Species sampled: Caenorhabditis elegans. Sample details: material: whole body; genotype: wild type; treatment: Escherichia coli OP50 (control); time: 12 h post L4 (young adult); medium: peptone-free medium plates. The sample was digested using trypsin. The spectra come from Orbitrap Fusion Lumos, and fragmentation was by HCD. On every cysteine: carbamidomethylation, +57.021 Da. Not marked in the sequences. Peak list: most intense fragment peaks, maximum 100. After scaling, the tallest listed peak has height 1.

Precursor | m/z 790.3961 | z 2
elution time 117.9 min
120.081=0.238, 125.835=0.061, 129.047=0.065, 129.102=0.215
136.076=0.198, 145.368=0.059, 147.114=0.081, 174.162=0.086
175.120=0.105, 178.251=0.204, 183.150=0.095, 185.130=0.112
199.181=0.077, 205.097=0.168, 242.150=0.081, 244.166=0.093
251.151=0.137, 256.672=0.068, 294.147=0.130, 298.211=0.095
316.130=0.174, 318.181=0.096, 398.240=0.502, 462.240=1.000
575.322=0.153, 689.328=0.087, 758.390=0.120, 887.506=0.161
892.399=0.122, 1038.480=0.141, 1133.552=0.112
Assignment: FGLEGCEVLIPAM(ox)K (almost certain, 99%)
Theoretical neutral mass: 1578.7786 Da
Share of listed intensity explained: 59%
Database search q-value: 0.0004
Explained peaks: F immonium at 120.081, y1-H2O at 129.102, y1 at 147.114, b2 at 205.097, y2 at 294.147, int. PAM(ox) at 316.130, b3 at 318.181, y4-CH4SO at 398.240, y4 at 462.240, y5 at 575.322, b8 at 892.399, y10 at 1133.552